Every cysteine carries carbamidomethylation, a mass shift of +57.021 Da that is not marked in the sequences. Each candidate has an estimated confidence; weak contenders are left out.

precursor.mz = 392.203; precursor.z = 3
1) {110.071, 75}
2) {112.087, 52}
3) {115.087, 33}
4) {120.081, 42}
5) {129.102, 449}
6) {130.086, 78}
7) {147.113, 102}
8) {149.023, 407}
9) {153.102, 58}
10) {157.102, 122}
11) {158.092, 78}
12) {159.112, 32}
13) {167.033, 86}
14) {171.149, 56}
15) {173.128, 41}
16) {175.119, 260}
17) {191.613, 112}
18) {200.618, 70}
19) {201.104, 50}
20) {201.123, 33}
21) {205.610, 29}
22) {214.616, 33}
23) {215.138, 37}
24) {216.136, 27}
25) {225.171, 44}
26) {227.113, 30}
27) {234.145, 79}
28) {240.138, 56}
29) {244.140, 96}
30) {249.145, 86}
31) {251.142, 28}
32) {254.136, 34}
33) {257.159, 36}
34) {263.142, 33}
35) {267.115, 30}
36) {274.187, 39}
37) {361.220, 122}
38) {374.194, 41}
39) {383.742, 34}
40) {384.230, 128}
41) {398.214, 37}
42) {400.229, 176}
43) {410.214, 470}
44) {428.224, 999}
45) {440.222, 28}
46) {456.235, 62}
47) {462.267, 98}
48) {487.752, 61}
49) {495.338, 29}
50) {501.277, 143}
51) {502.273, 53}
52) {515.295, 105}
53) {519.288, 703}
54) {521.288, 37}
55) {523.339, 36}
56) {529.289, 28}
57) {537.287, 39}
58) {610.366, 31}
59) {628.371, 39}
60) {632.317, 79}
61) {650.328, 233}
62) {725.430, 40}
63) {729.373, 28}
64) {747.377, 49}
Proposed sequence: RSPSPMGTSVR (0.99)
Chemical formula: C47H83N17O16S
Theoretical neutral mass: 1173.5924 Da
Protein: Pleckstrin homology-like domain family B member 2 (Phldb2, Q8K1N2)
Position in protein: 70-80
Organism: Mus musculus
Precursor neutral mass: 1173.587 Da
Annotated peaks:
1) {110.071, 75} [none]
2) {112.087, 52} [imm R-NH3]
3) {115.087, 33} [none]
4) {120.081, 42} [none]
5) {129.102, 449} [none]
6) {130.086, 78} [none]
7) {147.113, 102} [none]
8) {149.023, 407} [none]
9) {153.102, 58} [none]
10) {157.102, 122} [none]
11) {158.092, 78} [y1-NH3]
12) {159.112, 32} [none]
13) {167.033, 86} [none]
14) {171.149, 56} [none]
15) {173.128, 41} [none]
16) {175.119, 260} [y1]
17) {191.613, 112} [none]
18) {200.618, 70} [none]
19) {201.104, 50} [none]
20) {201.123, 33} [none]
21) {205.610, 29} [b4-H2O^2]
22) {214.616, 33} [b4^2]
23) {215.138, 37} [none]
24) {216.136, 27} [none]
25) {225.171, 44} [none]
26) {227.113, 30} [b2-NH3]
27) {234.145, 79} [none]
28) {240.138, 56} [none]
29) {244.140, 96} [b2]
30) {249.145, 86} [none]
31) {251.142, 28} [y5-H2O^2]
32) {254.136, 34} [b5-H2O^2]
33) {257.159, 36} [y2-NH3]
34) {263.142, 33} [b5^2]
35) {267.115, 30} [none]
36) {274.187, 39} [y2]
37) {361.220, 122} [y3]
38) {374.194, 41} [y7^2]
39) {383.742, 34} [none]
40) {384.230, 128} [none]
41) {398.214, 37} [none]
42) {400.229, 176} [a4]
43) {410.214, 470} [b4-H2O]
44) {428.224, 999} [b4]
45) {440.222, 28} [none]
46) {456.235, 62} [none]
47) {462.267, 98} [y4]
48) {487.752, 61} [none]
49) {495.338, 29} [none]
50) {501.277, 143} [y5-H2O]
51) {502.273, 53} [none]
52) {515.295, 105} [none]
53) {519.288, 703} [y5]
54) {521.288, 37} [none]
55) {523.339, 36} [none]
56) {529.289, 28} [none]
57) {537.287, 39} [none]
58) {610.366, 31} [none]
59) {628.371, 39} [none]
60) {632.317, 79} [y6-H2O]
61) {650.328, 233} [y6]
62) {725.430, 40} [none]
63) {729.373, 28} [y7-H2O]
64) {747.377, 49} [y7]

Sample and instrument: This sample is of Mus musculus origin. Digestion of the proteins employed trypsin. Tandem mass spectra were obtained on Q Exactive.